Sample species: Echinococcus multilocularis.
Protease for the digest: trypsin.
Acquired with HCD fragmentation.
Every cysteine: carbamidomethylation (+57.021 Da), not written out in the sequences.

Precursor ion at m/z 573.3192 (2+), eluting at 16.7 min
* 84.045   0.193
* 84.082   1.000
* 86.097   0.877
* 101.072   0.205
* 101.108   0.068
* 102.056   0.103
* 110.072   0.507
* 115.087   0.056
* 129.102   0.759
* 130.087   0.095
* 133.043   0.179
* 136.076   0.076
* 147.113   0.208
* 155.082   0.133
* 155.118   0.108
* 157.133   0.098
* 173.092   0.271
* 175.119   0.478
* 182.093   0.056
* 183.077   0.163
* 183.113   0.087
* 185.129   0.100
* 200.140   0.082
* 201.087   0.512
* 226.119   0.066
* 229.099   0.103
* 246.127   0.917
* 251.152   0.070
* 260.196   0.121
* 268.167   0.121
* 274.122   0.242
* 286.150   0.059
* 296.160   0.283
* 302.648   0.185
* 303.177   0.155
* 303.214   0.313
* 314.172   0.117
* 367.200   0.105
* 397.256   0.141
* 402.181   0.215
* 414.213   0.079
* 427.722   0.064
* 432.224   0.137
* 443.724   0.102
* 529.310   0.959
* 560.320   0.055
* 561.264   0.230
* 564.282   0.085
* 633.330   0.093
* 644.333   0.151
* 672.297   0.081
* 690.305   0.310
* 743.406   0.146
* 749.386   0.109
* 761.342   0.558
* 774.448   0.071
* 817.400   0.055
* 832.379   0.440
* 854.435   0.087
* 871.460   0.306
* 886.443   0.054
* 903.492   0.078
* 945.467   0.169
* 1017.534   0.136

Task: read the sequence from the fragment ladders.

The precursor sits at m/z 573.3192 with charge 2+, so the neutral mass is 1144.624 Da.

y series, C-terminal end first, starting from the mass of water plus a proton (19.018):
y1 147.113: +128.095 = K
y2 260.196: +113.083 = L/I
y3 397.256: +137.060 = H
y4 560.320: +163.064 = Y
y6 774.448: +214.128 = tentatively L/I + T, order unknown
y7 903.492: +129.044 = E
y8 1017.534: +114.042 = N
Remaining mass between the last y ion and MH+: 128.10 = K

b ladder, read from the N-terminal end, beginning with a proton (1.007):
b ion 749.386: +748.379 = an unread stretch
b ion 886.443: +137.057 = H
Delta (MH+ - H2O - last b): 241.18 = tentatively K + L/I, order unknown

Combined: KNE(214.128 Da)YHLK. These steps give only the mass of each gap. Leu and Ile weigh the same, so both are written L.

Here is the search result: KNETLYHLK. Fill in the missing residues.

214.128: TL, 214.132 by calculation
Whole peptide: calculated 1144.624 Da, measured 1144.624.

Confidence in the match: very high, 99%
Annotation: 147.113 y1, 260.196 y2, 397.256 y3, 560.320 y4, 774.448 y6, 903.492 y7, 1017.534 y8, 749.386 b6, 886.443 b7, 443.724 b7++, 129.102 y1-H2O, 130.087 y1-NH3, 226.119 b2-NH3, 101.108 a1, 84.045 immonium E-H2O, 84.082 immonium K-NH3, 86.097 immonium L/I, 102.056 immonium E, 110.072 immonium H, 136.076 immonium Y
Looks chimeric with: CLQVDPEKR (2+, m/z 572.79): 175.119 y1, 274.122 b2, 303.214 y2, 402.181 b3, 529.310 y4, 644.333 y5, 743.406 y6, 871.460 y7